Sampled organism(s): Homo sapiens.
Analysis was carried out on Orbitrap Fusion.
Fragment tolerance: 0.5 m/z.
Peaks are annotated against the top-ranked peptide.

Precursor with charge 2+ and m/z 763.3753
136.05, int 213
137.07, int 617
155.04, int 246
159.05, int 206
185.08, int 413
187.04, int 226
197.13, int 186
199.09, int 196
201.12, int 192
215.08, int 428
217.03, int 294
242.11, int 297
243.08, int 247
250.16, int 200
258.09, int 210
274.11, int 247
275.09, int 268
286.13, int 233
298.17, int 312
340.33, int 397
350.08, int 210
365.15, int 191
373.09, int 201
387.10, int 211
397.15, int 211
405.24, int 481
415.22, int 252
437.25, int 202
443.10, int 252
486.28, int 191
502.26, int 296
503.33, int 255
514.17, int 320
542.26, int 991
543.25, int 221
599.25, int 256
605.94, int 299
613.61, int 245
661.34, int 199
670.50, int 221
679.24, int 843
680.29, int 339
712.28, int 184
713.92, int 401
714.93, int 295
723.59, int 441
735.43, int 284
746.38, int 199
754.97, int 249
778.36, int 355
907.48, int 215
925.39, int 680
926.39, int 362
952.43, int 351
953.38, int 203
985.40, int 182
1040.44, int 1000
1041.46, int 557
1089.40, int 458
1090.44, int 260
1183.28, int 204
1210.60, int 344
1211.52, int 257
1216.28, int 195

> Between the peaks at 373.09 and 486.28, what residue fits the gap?
The match is leucine or isoleucine (L/I): gap 113.19, residue mass 113.08.

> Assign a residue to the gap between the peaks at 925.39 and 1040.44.
A difference of 115.05 is observed; it matches aspartate (D), residue mass 115.03.

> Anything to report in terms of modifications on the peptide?
Yes, namely a heavy SILAC label on R13.

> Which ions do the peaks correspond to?
* 136.05 = Y immonium
* 159.05 = a(2)
* 185.08 = y(1)
* 187.04 = b(2)
* 242.11 = y(2)
* 298.17 = b(3)-H2O
* 373.09 = b(4)
* 387.10 = y(3)-H2O
* 405.24 = y(3)
* 486.28 = b(5)
* 542.26 = y(4)
* 543.25 = y(4)+i
* 605.94 = y(10)^2
* 661.34 = y(5)-H2O or y(11)-H2O^2
* 670.50 = y(11)^2
* 679.24 = y(5)
* 680.29 = y(5)+i
* 713.92 = y(12)^2
* 778.36 = y(6)
* 925.39 = y(7)
* 926.39 = y(7)+i
* 1040.44 = y(8)
* 1041.46 = y(8)+i
* 1210.60 = y(10)
* 1211.52 = y(10)+i

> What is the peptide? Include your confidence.
VSEGIDFVHHYGR[Label:13C(6)15N(4)]
Chance of being right: 99%

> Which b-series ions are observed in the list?
b2, b4 and b5.

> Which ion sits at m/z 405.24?
At m/z 405.24: y(3), corresponding to the last 3 residues (YGR), charge 1+.

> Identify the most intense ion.
Identity of m/z 1040.44: y(8) - the last 8 residues (DFVHHYGR), charge 1+.